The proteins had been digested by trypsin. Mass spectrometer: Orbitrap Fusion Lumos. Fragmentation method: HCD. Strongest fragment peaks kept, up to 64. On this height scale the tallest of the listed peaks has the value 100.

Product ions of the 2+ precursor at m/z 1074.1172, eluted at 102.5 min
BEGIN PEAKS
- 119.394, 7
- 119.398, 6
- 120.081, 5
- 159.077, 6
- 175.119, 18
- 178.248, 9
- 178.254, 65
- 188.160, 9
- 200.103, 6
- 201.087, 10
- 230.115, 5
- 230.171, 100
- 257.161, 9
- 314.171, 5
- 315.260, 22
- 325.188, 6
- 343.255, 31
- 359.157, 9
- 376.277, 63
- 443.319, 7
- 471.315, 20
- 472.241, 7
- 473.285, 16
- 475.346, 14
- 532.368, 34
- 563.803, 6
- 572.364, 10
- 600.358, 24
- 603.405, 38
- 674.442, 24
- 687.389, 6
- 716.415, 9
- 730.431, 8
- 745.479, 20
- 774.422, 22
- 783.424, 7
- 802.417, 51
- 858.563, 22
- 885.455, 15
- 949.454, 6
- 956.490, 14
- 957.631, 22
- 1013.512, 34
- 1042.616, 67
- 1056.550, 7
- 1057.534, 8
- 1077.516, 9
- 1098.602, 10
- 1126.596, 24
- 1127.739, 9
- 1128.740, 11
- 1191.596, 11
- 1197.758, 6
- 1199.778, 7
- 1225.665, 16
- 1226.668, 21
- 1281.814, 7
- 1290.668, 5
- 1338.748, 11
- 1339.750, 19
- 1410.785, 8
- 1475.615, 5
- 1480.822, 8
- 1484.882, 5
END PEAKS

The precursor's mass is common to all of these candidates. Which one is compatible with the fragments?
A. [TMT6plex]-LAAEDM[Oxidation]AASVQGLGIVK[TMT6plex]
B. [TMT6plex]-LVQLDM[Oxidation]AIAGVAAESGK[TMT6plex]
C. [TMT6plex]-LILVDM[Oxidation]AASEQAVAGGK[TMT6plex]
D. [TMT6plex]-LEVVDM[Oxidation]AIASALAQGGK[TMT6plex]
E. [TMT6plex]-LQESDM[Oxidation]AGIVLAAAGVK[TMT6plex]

Candidate E.

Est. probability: 99%
Assignments: tag ion (230.171); y1 (376.277); b5 (802.417); y4 (603.405); y3 (532.368); b8-CH4SO (1013.512); b1 (343.255); y5 (674.442); b9-CH4SO (1126.596); b3 (600.358); a5 (774.422); y7 (858.563); a1 (315.260); y8 (957.631); b10-CH4SO isotope (1226.668); y6 (745.479); b2 (471.315); b10-CH4SO (1225.665); b6-CH4SO (885.455); b7-CH4SO (956.490); y2 (475.346); b11-CH4SO (1338.748); y10 isotope (1128.740); a3 (572.364); y10 (1127.739); b8 (1077.516); b13-CH4SO (1480.822); a2 (443.319); y12-CH4SO (1281.814); b6 (949.454); b4 (687.389); int. AAG (200.103)